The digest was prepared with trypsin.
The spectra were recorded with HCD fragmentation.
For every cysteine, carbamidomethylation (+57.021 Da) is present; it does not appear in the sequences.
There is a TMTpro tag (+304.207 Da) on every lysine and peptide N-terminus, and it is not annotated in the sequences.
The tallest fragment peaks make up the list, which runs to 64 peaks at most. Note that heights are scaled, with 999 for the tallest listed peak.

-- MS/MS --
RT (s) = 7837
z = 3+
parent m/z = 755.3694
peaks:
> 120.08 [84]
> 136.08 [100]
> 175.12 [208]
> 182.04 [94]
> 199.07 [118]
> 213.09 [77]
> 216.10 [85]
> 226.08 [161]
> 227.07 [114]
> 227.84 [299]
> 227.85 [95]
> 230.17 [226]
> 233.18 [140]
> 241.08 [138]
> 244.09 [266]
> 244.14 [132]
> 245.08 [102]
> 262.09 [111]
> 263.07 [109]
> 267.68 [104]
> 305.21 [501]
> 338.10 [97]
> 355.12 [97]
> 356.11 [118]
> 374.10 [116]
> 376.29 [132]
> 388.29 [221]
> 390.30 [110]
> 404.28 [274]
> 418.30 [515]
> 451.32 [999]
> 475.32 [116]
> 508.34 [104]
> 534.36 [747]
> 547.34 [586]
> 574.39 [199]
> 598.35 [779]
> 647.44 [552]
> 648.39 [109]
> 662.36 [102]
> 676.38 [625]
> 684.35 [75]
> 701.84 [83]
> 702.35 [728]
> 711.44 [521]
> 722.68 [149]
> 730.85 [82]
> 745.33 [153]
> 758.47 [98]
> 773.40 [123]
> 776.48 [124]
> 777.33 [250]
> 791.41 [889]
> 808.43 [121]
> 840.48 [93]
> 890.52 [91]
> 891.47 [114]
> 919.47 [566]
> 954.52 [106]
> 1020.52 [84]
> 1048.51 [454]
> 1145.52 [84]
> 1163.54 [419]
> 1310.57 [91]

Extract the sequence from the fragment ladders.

With m/z 755.3694 and charge 3+, the precursor has a neutral mass of 2263.086 Da.

y ladder, starting at 19.018 for water plus a proton, read from the C-terminus:
y1 451.32: +432.30 = K(+304.21)
y2 598.35: +147.03 = M(+15.99)
y3 711.44: +113.09 = L/I
y4 840.48: +129.04 = E
y5 954.52: +114.04 = N
Last y -> MH+ (whole peptide): 1309.57 = a stretch of undetermined residues

b fragments, read from the N-terminus, starting with one proton (1.007):
b1 418.30: +417.29 = L/I with the terminal +304.21
b2 547.34: +129.04 = E
b3 676.38: +129.04 = E
b4 791.41: +115.03 = D
b5 919.47: +128.06 = Q
b6 1048.51: +129.04 = E
b7 1163.54: +115.03 = D
b8 1310.57: +147.03 = M(+15.99)

We match the spectrum to LEEDQEDM[Oxidation]NELM[Oxidation]K, calculated mass 2263.085 Da. Caveat: nothing in these steps tells L from I.

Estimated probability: 0.99
Peak identities:
* 216.10 = DQ-CO internal
* 227.07 = ED-H2O internal
* 244.09 = DQ internal
* 245.08 = ED internal
* 262.09 = M[Oxidation]N internal
* 263.07 = DM[Oxidation] internal
* 305.21 = intact tag
* 390.30 = a1
* 418.30 = b1
* 451.32 = y1
* 534.36 = y2-CH4SO
* 547.34 = b2
* 598.35 = y2
* 647.44 = y3-CH4SO
* 648.39 = a3
* 676.38 = b3
* 711.44 = y3
* 773.40 = b4-H2O
* 776.48 = y4-CH4SO
* 791.41 = b4
* 840.48 = y4
* 890.52 = y5-CH4SO
* 891.47 = a5
* 919.47 = b5
* 954.52 = y5
* 1020.52 = a6
* 1048.51 = b6
* 1145.52 = b7-H2O
* 1163.54 = b7
* 1310.57 = b8